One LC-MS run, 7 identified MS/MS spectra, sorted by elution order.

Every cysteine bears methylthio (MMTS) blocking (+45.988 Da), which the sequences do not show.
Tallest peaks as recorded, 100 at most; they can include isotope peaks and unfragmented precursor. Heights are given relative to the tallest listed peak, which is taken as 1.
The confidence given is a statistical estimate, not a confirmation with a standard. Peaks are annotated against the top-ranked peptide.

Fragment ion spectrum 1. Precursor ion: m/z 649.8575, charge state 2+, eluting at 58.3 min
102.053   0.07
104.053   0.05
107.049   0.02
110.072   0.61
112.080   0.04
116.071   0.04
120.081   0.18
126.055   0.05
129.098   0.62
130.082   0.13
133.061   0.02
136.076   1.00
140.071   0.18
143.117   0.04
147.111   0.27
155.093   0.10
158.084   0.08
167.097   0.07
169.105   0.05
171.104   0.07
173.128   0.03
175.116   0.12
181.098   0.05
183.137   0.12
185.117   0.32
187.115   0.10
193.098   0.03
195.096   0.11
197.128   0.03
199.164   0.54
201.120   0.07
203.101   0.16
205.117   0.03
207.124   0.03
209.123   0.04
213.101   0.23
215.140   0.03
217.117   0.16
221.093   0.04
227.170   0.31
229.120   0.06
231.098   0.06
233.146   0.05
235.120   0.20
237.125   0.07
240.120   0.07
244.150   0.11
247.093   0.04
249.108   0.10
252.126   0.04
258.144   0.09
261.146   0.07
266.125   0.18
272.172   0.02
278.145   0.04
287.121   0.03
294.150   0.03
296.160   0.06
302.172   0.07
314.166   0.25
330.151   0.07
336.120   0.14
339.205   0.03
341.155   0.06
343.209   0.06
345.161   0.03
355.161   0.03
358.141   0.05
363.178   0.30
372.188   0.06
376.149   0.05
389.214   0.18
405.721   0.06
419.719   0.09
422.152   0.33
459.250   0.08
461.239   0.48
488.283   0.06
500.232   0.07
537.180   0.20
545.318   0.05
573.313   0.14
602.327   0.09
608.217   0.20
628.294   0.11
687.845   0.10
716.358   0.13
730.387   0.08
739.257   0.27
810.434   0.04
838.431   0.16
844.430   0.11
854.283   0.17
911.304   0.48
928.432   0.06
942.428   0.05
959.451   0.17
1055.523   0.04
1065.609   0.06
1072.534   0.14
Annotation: 147.11 y1 +K, 389.21 y3 +NQ, 488.28 y4 +V, 602.33 y5 +N, 730.39 y7 +GA, 844.43 y8 +N, 959.45 y9 +D, 1072.53 y10 +L, 258.14 y2-17, 372.19 y3-17, 942.43 y9-17, 1055.52 y10-17
Proposed sequence: LLLDNGANVNQK
Estimated confidence: fairly high

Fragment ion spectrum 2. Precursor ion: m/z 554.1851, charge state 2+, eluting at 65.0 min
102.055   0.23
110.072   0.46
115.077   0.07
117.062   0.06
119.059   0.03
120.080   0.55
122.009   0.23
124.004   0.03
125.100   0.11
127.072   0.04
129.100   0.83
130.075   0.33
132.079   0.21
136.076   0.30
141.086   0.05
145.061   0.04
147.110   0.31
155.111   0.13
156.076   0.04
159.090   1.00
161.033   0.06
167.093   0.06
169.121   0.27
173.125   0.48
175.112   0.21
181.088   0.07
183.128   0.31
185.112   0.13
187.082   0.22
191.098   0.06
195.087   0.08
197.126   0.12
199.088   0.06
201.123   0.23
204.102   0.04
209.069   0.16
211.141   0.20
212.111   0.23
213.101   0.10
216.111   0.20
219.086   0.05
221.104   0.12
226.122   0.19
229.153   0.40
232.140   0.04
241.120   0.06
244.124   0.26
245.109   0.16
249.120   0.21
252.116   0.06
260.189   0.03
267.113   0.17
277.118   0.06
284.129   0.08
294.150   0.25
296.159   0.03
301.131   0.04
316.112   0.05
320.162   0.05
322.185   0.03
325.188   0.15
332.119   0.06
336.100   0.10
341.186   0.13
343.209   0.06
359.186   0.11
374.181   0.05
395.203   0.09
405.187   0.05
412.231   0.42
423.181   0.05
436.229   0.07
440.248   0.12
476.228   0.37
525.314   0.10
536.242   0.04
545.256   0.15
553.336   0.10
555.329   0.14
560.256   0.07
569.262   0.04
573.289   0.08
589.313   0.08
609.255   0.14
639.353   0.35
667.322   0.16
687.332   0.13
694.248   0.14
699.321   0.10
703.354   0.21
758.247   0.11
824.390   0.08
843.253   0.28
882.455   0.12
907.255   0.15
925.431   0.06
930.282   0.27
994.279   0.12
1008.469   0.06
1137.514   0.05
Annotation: 147.11 y1 +K, 294.15 y2 +M[Oxidation], 609.26 y5 +GEE, 758.25 y6 +C, 907.26 y7 +C, 994.28 y8 +S, 201.12 b2 +LS, 277.12 y2-17, 405.19 y3-18, 545.26 y5-64, 694.25 y6-64, 843.25 y7-64, 930.28 y8-64, 173.13 a2, 102.06 immonium E
Proposed sequence: LSCCGEEM[Oxidation]K
Estimated confidence: fairly high

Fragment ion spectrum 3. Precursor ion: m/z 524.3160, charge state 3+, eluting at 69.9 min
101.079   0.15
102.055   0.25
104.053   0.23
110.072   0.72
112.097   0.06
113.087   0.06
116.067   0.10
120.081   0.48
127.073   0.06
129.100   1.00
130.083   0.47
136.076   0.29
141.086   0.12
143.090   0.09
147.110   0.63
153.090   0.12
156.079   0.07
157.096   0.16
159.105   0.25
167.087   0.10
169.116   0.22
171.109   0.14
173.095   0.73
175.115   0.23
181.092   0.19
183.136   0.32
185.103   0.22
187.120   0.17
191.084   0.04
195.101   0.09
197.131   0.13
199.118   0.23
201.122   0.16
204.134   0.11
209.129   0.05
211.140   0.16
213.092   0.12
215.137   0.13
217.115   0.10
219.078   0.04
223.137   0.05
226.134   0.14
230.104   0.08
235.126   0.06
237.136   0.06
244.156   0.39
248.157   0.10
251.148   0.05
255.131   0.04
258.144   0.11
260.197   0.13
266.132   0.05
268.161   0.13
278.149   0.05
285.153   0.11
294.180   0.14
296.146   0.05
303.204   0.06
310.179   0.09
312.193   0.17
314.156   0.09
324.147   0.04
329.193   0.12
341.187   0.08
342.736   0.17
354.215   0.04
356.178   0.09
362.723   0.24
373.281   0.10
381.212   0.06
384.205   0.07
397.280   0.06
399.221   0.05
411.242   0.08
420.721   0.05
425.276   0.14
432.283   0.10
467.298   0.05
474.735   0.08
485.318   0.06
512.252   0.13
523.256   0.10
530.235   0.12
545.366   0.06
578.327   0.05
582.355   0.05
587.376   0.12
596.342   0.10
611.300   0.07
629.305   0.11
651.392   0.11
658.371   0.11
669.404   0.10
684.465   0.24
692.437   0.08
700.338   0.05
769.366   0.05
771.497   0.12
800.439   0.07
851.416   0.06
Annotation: 147.11 y1 +K, 260.20 y2 +L, 373.28 y3 +I, 684.47 y6 +PTI, 342.74 y6^2, 771.50 y7 +S, 669.40 b6, 800.44 b7 +M, 651.39 b6-18, 104.05 immonium M
Proposed sequence: KRPLSSMSPTIILK
Estimated confidence: fairly high

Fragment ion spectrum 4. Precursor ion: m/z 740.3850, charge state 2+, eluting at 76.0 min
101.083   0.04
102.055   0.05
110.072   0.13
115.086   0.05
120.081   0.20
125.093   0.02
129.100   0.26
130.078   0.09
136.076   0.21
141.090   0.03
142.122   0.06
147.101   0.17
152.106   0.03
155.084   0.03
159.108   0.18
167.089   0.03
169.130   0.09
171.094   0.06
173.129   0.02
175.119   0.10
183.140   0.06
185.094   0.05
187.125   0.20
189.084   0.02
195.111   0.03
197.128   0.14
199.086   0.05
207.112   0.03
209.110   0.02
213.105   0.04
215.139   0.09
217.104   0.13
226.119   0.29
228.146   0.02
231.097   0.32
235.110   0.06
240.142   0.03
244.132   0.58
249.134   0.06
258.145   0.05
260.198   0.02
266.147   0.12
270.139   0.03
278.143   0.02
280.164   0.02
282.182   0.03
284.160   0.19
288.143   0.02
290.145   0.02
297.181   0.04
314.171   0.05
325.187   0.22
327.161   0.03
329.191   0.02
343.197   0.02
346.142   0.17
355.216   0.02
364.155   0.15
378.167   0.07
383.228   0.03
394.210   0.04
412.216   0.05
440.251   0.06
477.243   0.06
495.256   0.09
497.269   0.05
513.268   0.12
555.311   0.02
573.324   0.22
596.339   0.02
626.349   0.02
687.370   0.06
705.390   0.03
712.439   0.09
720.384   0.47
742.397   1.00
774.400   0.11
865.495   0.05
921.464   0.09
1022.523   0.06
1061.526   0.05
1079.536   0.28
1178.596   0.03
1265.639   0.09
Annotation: 573.32 y5, 687.37 y6 +N, 774.40 y7 +S, 921.46 y8 +F, 1022.52 y9 +T, 1079.54 y10 +G, 1178.60 y11 +V, 1265.64 y12 +S, 215.14 b2 +LT, 129.10 y1-18, 258.15 y2-18, 555.31 y5-18, 1061.53 y10-18, 197.13 b2-18, 284.16 b3-18, 383.23 b4-18, 440.25 b5-18, 412.22 int(NPSL), 102.06 immonium E, 120.08 immonium F
Proposed sequence: LTSVGTFSNPSLEK
Estimated confidence: high

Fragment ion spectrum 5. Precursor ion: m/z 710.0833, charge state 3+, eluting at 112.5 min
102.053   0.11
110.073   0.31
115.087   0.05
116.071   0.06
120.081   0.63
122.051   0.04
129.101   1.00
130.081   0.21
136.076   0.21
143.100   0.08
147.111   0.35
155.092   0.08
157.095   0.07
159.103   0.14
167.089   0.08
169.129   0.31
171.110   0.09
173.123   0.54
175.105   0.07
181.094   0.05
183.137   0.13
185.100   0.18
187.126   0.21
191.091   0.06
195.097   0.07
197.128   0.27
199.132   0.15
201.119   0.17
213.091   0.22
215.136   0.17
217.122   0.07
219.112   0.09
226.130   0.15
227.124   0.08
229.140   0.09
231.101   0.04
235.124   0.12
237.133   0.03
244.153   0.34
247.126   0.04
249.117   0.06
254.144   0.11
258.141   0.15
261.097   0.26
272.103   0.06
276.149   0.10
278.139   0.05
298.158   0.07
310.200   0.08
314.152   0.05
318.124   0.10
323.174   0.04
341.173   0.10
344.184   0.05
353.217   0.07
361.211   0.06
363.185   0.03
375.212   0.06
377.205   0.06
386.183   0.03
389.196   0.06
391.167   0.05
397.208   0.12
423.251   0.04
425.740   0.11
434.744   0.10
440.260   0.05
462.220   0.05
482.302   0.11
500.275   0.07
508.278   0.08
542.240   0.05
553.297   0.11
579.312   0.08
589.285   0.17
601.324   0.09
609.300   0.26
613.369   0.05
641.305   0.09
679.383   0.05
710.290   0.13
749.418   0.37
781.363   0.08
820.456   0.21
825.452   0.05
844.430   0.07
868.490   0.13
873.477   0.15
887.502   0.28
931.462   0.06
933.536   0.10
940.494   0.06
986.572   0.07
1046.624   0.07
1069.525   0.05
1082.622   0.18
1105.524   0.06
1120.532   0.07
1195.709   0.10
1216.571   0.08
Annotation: 147.11 y1 +K, 397.21 y3 +YS, 553.30 y5 +GV, 749.42 y7 +PV, 375.21 y7^2, 820.46 y8 +A, 933.54 y9 +I, 1046.62 y10 +L, 500.28 b5, 613.37 b6 +I, 1082.62 b11, 1195.71 b12 +L, 129.10 y1-18, 217.12 y2-17, 185.10 b4-18^2, 868.49 b9-18, 434.74 b9-18^2, 136.08 immonium Y
Proposed sequence: KGSNLIATTPVLIAPVGVYSK
Estimated confidence: fairly high

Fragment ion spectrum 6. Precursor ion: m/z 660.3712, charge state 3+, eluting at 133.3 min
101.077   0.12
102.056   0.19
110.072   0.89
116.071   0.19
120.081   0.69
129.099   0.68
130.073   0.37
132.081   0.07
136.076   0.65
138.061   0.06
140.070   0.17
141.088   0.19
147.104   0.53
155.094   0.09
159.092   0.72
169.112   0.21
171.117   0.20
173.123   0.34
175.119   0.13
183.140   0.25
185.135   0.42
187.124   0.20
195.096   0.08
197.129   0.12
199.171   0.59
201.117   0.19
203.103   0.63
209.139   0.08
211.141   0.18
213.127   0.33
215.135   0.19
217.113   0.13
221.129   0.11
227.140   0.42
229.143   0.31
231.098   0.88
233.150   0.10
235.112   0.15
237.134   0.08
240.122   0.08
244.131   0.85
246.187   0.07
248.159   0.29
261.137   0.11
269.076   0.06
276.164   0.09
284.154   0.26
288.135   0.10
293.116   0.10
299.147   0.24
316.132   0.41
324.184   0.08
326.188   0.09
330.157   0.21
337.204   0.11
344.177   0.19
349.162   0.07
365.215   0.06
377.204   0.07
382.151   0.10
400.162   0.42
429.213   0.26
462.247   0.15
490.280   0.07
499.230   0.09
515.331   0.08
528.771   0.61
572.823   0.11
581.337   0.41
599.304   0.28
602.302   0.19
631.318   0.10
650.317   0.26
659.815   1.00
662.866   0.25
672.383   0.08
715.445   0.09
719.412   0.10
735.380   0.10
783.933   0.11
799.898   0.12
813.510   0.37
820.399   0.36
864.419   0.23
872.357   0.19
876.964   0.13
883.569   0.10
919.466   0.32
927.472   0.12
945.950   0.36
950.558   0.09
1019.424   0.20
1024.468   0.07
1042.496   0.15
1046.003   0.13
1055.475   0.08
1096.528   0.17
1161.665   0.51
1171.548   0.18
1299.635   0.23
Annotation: 248.16 y2 +TK, 377.20 y3 +E, 490.28 y4 +L, 813.51 y7 +PLL, 950.56 y8 +H, 1161.67 y10 +PN, 581.34 y10^2, 662.87 y11^2 +Y, 719.41 y12^2 +L, 783.93 y13^2 +E, 876.96 y14^2 +W, 116.07 y2-17^2, 237.13 y4-17^2, 572.82 y10-17^2, 349.16 int(PNH), 429.21 int(LWE), 462.25 int(NHPL), 672.38 int(PNHPLL), 102.06 immonium E, 110.07 immonium H, 136.08 immonium Y, 159.09 immonium W
Proposed sequence: ILWELYPNHPLLLETK
Estimated confidence: high

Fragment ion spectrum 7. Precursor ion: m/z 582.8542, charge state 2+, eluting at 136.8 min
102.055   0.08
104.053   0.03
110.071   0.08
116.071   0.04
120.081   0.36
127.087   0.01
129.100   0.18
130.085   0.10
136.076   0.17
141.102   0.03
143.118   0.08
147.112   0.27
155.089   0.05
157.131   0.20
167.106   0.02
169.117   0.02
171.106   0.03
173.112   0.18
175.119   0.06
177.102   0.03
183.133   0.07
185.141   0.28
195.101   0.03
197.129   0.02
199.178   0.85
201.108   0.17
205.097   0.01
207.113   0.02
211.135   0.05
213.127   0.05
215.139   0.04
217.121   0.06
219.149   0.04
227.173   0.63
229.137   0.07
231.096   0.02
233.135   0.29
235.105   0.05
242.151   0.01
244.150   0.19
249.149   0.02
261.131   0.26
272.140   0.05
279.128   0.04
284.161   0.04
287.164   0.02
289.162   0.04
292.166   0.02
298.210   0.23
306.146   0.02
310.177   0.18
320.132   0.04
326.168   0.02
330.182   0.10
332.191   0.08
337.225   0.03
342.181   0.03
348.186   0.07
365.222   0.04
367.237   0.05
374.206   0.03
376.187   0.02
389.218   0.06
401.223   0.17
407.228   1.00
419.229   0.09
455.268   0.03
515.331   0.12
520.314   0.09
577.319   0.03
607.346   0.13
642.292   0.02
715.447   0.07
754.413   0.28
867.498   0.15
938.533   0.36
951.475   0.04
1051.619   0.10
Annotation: 147.11 y1 +K, 310.18 y2 +Y, 407.23 y3 +P, 520.31 y4 +L, 607.35 y5 +S, 754.41 y6 +F, 867.50 y7 +I, 938.53 y8 +A, 1051.62 y9 +L, 227.17 b2 +IL, 298.21 b3 +A, 130.09 y1-17, 292.17 y2-18, 389.22 y3-18, 199.18 a2, 374.21 int(LPY), 419.23 int(AIFS), 120.08 immonium F, 136.08 immonium Y
Proposed sequence: ILAIFSLPYK
Estimated confidence: high

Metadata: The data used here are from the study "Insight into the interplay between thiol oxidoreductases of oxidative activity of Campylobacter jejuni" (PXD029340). This sample is of Campylobacter jejuni subsp. jejuni 81116 origin. Sample conditions: strain: 81116; genome: CP000814; material: cells; extract: periplasmic proteins (osmotic shock, TCA precipitation); medium: BHI with 5% fetal bovine serum; time: 16-18 h; setting: microaerobic, 37 °C. Protein digestion was performed with trypsin. The spectra were recorded on Q Exactive.